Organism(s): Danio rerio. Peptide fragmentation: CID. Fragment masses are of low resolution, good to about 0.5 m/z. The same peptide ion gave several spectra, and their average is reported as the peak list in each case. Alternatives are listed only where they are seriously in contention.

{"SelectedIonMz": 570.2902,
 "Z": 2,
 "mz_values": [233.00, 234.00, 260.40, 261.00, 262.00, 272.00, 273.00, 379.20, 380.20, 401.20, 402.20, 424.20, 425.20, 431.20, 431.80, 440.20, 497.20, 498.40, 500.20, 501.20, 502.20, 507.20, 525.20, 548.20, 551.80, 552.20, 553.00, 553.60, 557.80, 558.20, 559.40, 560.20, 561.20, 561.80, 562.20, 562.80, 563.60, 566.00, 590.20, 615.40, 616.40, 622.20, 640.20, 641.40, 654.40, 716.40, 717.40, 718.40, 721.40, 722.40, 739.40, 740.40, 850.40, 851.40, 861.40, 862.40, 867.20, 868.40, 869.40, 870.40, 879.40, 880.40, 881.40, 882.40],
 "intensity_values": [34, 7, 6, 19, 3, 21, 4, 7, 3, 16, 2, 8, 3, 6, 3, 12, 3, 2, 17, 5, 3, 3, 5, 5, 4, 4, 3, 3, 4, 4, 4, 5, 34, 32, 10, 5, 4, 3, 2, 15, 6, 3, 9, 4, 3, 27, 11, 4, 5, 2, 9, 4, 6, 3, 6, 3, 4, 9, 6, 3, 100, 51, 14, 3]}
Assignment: FIYTDVEPR
Estimated confidence: secure, 99%
Mods: none
Calculated monoisotopic mass: 1138.5659 Da
Explained intensity: 72%
Cleavages seen: 6 of 8
What each peak is: 879.40 (y7), 880.40 (y7 M+1), 233.00 (a2), 561.20 (p-H2O²⁺), 716.40 (y6), 272.00 (y2), 261.00 (b2), 500.20 (y4), 401.20 (y3), 615.40 (y5), 440.20 (y7²⁺), 717.40 (y6 M+1), 868.40 (b7), 640.20 (b5), 739.40 (b6), 424.20 (b3), 850.40 (b7-H2O), 861.40 (y7-H2O), 869.40 (b7 M+1), 616.40 (y5 M+1), 525.20 (b4), 721.40 (b6-H2O), 501.20 (y4 M+1), 740.40 (b6 M+1), 622.20 (b5-H2O), 851.40 (b7-H2O M+1), 425.20 (b3 M+1), 507.20 (b4-H2O), 402.20 (y3 M+1), 722.40 (b6-H2O M+1)